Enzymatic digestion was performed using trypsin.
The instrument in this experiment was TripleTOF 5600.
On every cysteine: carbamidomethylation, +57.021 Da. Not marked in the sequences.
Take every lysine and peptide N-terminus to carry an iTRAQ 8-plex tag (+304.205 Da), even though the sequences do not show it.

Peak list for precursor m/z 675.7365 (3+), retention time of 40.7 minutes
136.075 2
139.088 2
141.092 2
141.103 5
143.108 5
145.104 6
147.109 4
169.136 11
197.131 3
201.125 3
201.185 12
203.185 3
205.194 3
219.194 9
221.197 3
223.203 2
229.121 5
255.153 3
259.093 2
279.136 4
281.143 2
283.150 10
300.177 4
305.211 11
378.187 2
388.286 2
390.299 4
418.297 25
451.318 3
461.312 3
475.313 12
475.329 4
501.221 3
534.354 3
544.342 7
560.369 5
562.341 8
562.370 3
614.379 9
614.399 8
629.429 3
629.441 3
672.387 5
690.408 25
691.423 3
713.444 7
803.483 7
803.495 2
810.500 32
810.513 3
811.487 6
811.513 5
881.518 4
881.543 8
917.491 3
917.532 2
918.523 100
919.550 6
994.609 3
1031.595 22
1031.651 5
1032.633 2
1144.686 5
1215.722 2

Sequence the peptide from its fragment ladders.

From precursor m/z 675.7365 and charge 3+, the neutral mass comes to 2024.188 Da.

y series read C-terminus first; origin at water plus a proton (19.018):
y2 614.379: +595.361 = tentatively K(+304.21) + Y, order unknown
y3 713.444: +99.065 = V
y4 810.500: +97.056 = P
y5 881.543: +71.043 = A
y6 994.609: +113.066 = L/I
From the last y ion up to MH+: 1030.59 = residues not identified by this step

b ions, from the N-terminus, starting at a proton (1.007):
b1 418.297: +417.290 = L/I with the terminal +304.21
b2 475.313: +57.016 = G
b3 562.341: +87.028 = S
b4 690.408: +128.067 = Q
b5 803.495: +113.087 = L/I
b6 918.523: +115.028 = D
b7 1031.595: +113.072 = L/I
b8 1144.686: +113.091 = L/I
b9 1215.722: +71.036 = A

Putting the steps together: LGSQLDLLAPV<gap 595.361>. This is not a full sequence. Mass does not tell L from I, so L stands for either.

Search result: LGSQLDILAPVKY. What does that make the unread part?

K(itraq8)Y accounts for the 595.361 gap (calc. 595.364).
Calculated mass 2024.213 Da; observed 2024.188 Da.

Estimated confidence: almost certain
Fragment matches: 136.075 -> imm. Y, 305.211 -> tag ion, 390.299 -> a1, 418.297 -> b1, 475.313 -> b2, 534.354 -> a3, 544.342 -> b3-H2O, 562.341 -> b3, 614.379 -> y2, 629.429 -> int. PVK, 672.387 -> b4-H2O, 690.408 -> b4, 713.444 -> y3, 803.495 -> b5, 810.500 -> y4, 881.543 -> y5, 918.523 -> b6, 994.609 -> y6, 1031.595 -> b7, 1144.686 -> b8, 1215.722 -> b9